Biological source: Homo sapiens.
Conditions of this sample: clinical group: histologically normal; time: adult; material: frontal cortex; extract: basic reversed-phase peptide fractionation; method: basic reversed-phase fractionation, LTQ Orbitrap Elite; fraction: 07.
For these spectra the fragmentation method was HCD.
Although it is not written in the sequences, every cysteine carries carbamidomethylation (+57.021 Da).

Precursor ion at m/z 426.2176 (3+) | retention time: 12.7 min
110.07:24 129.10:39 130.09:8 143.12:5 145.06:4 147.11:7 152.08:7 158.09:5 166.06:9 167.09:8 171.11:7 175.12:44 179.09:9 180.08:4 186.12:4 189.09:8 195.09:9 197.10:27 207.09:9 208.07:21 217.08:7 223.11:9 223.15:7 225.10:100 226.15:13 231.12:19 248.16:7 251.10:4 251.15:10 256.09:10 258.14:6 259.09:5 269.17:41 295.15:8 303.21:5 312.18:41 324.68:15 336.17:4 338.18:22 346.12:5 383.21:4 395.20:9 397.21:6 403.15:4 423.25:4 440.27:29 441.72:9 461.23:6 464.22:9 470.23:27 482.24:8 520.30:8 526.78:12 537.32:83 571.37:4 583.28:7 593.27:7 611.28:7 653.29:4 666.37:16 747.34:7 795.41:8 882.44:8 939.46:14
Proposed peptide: SHLGSEEPKHR, confident
Formula: C53H85N19O18
Mass error: -0.8 ppm
Bonds covered: 10 of 10
Protein: Excitatory amino acid transporter 2 (SLC1A2, P43004)
Assigned peaks:
110.07 24 H immonium
129.10 39 none
130.09 8 none
143.12 5 LG-CO internal
145.06 4 GS internal
147.11 7 none
152.08 7 none
158.09 5 y1-NH3
166.06 9 none
167.09 8 none
171.11 7 LG internal
175.12 44 y1
179.09 9 none
180.08 4 none
186.12 4 none
189.09 8 SE-CO internal
195.09 9 none
197.10 27 a2
207.09 9 b2-H2O
208.07 21 none
217.08 7 SE internal
223.11 9 none
223.15 7 HL-CO internal
225.10 100 b2
226.15 13 PK internal
231.12 19 none
248.16 7 none
251.10 4 none
251.15 10 HL internal
256.09 10 none
258.14 6 LGS internal
259.09 5 EE internal
269.17 41 y4(2+)
295.15 8 y2-NH3
303.21 5 none
312.18 41 y2
324.68 15 y5-H2O(2+)
336.17 4 none
338.18 22 b3
346.12 5 SEE internal
383.21 4 none
395.20 9 b4
397.21 6 y10(3+)
403.15 4 GSEE internal
423.25 4 y3-NH3
440.27 29 y3
441.72 9 y7(2+)
461.23 6 y8-H2O(2+)
464.22 9 b5-H2O
470.23 27 y8(2+)
482.24 8 b5
520.30 8 y4-NH3
526.78 12 y9(2+)
537.32 83 y4
571.37 4 none
583.28 7 a6
593.27 7 b6-H2O
611.28 7 b6
653.29 4 none
666.37 16 y5
747.34 7 none
795.41 8 y6
882.44 8 y7
939.46 14 y8